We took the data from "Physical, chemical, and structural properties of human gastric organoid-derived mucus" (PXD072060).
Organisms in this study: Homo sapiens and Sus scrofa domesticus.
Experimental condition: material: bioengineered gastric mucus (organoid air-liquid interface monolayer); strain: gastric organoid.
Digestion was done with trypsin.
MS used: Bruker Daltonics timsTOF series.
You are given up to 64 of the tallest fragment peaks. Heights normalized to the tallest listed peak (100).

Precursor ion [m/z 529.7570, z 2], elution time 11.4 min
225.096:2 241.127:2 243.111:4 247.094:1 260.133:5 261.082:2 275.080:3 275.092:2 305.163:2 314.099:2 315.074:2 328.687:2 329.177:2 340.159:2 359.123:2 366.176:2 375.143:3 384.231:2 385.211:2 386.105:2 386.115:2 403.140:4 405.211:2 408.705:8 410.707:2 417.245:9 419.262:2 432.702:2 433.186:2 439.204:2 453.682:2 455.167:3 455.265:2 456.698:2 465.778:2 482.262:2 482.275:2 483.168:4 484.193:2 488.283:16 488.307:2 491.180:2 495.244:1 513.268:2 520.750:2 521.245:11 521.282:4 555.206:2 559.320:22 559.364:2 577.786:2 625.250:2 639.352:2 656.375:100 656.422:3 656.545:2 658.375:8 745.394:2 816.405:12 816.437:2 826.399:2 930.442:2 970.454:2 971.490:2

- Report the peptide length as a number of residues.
  10 amino acid residues.

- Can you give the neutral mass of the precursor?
  The value is 1057.499 Da, the product of (m/z − 1.00728) and 2.

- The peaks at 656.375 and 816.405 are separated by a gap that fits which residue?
  The spacing of 160.030 matches cysteine (C) with carbamidomethylation, whose residue mass is 160.031.

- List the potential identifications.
  1. AGNC(cam)PAALER 99%

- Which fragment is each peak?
  225.096  b3-H2O
243.111  b3
275.080  int. NC(cam)
328.687  y6^2
375.143  a4
385.211  int. AALE
386.115  b4-NH3
403.140  b4
408.705  y7^2
417.245  y3
482.262  int. PAALE
483.168  b5-NH3
488.283  y4
520.750  parent-H2O^2
521.245  parent-NH3^2
559.320  y5
639.352  y6-NH3
656.375  y6
816.405  y7
930.442  y8
970.454  y9-NH3

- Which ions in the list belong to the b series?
  b3 and b4.

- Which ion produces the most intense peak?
  The annotation at m/z 656.375 is y6, which stands for the last 6 residues (PAALER), charge 1+.

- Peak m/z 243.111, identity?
  That peak, m/z 243.111, is b3: the first 3 residues (AGN), charge 1+.

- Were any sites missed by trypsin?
  Zero missed sites.